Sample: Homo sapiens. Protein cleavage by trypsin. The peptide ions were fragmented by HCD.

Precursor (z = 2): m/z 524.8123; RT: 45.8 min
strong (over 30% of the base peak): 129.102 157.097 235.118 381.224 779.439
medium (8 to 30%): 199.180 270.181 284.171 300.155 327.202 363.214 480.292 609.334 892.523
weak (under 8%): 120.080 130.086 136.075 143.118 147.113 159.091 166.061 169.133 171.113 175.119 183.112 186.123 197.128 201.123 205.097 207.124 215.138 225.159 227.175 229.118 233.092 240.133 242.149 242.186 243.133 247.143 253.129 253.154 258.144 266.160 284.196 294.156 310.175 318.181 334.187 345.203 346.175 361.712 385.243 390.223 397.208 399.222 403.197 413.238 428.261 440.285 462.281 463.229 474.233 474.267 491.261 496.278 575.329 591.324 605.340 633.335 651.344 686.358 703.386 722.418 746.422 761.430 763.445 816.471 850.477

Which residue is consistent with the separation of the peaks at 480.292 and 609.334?
The residue mass of glutamate (E) is 129.043, which matches the gap of 129.042.

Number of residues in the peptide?
Length: 9 residues.

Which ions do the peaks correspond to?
[(147.11, "y1"), (284.17, "y2"), (381.22, "y3"), (480.29, "y4"), (609.33, "y5"), (722.42, "y6"), (361.71, "y6^2"), (779.44, "y7"), (390.22, "y7^2"), (892.52, "y8"), (157.10, "b1"), (270.18, "b2"), (327.20, "b3"), (440.29, "b4"), (130.09, "y1-NH3"), (266.16, "y2-H2O"), (363.21, "y3-H2O"), (462.28, "y4-H2O"), (591.32, "y5-H2O"), (761.43, "y7-H2O"), (129.10, "a1"), (242.19, "a2"), (143.12, "int. IG-CO"), (169.13, "int. VP-CO"), (171.11, "int. IG"), (197.13, "int. VP"), (201.12, "int. EV-CO"), (207.12, "int. PH-CO"), (215.14, "int. IE-CO"), (229.12, "int. EV"), (235.12, "int. PH"), (243.13, "int. IE"), (284.20, "int. IGI"), (300.16, "int. GIE"), (334.19, "int. VPH"), (399.22, "int. GIEV"), (413.24, "int. IGIE"), (463.23, "int. EVPH")]

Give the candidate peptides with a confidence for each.
[Carbamyl]-LIGIEVPHK, 0.99

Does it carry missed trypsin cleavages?
Missed sites: 0.

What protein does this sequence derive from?
Sarcalumenin (SRL, Q86TD4), residues 173 to 181.

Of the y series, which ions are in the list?
y1, y2, y3, y4, y5, y6, y7 and y8.

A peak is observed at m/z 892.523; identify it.
Ion: y8. m/z: 892.523. Corresponds to the last 8 residues (IGIEVPHK), charge 1+.